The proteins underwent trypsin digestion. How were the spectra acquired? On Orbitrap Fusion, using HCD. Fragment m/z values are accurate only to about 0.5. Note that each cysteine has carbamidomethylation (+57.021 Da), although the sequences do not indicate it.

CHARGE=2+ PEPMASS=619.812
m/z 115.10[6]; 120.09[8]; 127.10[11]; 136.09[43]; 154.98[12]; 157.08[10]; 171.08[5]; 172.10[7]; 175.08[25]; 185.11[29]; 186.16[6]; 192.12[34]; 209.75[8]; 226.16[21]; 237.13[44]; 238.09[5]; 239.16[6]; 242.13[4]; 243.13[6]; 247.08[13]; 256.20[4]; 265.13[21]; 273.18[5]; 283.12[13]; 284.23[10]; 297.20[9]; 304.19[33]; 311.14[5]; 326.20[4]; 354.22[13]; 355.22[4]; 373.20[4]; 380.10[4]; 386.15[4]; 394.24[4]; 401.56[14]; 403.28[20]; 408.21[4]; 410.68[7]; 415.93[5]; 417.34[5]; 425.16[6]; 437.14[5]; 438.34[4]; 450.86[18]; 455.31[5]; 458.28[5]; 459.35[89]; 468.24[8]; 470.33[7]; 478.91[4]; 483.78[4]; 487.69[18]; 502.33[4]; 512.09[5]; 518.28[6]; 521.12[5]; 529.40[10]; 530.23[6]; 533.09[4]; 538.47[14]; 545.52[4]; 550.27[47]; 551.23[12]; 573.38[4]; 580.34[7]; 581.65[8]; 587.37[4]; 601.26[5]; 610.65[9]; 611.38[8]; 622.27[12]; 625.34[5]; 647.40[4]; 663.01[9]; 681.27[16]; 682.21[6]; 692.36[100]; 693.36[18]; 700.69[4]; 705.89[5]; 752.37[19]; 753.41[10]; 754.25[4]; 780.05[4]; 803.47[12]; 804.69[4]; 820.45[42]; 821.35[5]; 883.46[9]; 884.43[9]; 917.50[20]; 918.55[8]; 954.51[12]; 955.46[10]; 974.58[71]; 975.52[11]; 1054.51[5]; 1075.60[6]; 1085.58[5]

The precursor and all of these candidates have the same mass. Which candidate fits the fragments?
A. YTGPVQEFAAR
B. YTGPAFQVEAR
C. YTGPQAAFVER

YTGPQAAFVER, labeled C. b and y ion matches: 12 for A, 10 for B and 15 for C.

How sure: 0.99
Labelled peaks:
692.36: y6
459.35: y8^2
974.58: y9
550.27: y4
237.13: a2
820.45: y7
304.19: y2
175.08: y1
265.13: b2
917.50: y8
403.28: y3
487.69: y9^2
693.36: y6+i
538.47: y10^2
247.08: b2-H2O
551.23: y4+i
975.52: y9+i
157.08: y1-H2O
529.40: y10-H2O^2 or b5-H2O
610.65: prec-H2O^2
120.09: imm F
1075.60: y10
821.35: y7+i
601.26: b6-NH3
311.14: y5^2